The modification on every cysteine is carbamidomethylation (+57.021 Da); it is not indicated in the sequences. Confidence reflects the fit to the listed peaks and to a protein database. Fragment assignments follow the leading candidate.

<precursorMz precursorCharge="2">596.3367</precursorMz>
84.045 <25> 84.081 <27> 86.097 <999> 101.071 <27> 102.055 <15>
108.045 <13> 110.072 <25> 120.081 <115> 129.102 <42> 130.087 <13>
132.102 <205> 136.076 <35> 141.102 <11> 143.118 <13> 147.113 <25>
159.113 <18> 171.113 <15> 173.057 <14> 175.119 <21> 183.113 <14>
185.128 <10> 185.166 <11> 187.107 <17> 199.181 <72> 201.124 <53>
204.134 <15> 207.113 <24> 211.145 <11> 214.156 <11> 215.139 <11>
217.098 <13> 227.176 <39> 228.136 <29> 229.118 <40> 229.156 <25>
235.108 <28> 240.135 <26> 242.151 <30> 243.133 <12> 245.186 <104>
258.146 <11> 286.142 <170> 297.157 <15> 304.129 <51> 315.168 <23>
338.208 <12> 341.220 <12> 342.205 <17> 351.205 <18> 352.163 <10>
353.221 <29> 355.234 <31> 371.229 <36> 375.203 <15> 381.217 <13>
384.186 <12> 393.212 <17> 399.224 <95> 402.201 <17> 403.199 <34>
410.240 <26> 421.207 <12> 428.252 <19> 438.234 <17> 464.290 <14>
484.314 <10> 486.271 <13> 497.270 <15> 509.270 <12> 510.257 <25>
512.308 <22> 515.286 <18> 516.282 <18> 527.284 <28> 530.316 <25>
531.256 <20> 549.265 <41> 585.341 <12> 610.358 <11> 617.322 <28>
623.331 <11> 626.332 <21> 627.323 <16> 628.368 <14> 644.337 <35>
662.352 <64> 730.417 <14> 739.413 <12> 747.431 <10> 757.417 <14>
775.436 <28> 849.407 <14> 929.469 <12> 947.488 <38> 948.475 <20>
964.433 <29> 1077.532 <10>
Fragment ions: 132.10 -> y1, 245.19 -> y2, 530.32 -> y5, 235.11 -> b2, 421.21 -> b4, 549.27 -> b5, 662.35 -> b6, 775.44 -> b7, 947.49 -> b9, 227.18 -> y2-H2O, 342.21 -> y3-H2O, 399.22 -> y4-H2O, 512.31 -> y5-H2O, 217.10 -> b2-H2O, 304.13 -> b3-H2O, 403.20 -> b4-H2O, 531.26 -> b5-H2O, 644.34 -> b6-H2O, 757.42 -> b7-H2O, 929.47 -> b9-H2O, 207.11 -> a2, 393.21 -> a4, 143.12 -> int. LG-CO, 159.11 -> int. SV-CO, 171.11 -> int. LG, 173.06 -> int. GD, 187.11 -> int. SV, 201.12 -> int. DL-CO, 214.16 -> int. QL-CO, 228.14 -> int. VQ, 229.12 -> int. DL, 242.15 -> int. QL, 286.14 -> int. LGD, 297.16 -> int. SVQ-H2O, 315.17 -> int. SVQ, 341.22 -> int. VQL, 355.23 -> int. QLL, 402.20 -> int. SSVQ, 428.25 -> int. SVQL, 84.05 -> immonium Q-NH3, 86.10 -> immonium L/I, 101.07 -> immonium Q, 120.08 -> immonium F
Match: FSSVQLLGDLL [0.99]
Mods: none | Elemental formula: C55H90N12O17 | Theoretical neutral mass: 1190.6547 Da | Bond coverage: 7 of 10 | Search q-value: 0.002 | Protein: Stalled ribosome sensor GCN1 (GCN1, Q92616) | Position in protein: 1833-1843 | Protein's organism: Homo sapiens | Termini: one end was not made by the enzyme | Residues whose order the peaks leave open: F1-S2, S3-V4, G8-D9

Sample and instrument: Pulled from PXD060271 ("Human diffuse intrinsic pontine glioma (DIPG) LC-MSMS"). The sample was obtained from Homo sapiens. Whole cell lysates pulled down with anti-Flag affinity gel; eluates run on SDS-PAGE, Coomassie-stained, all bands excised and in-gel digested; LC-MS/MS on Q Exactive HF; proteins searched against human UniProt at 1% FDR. Recorded for this sample: material: cells; extract: anti-Flag immunoprecipitation. Proteolysis was carried out with trypsin. Note that the data were acquired on Q Exactive HF with HCD fragmentation.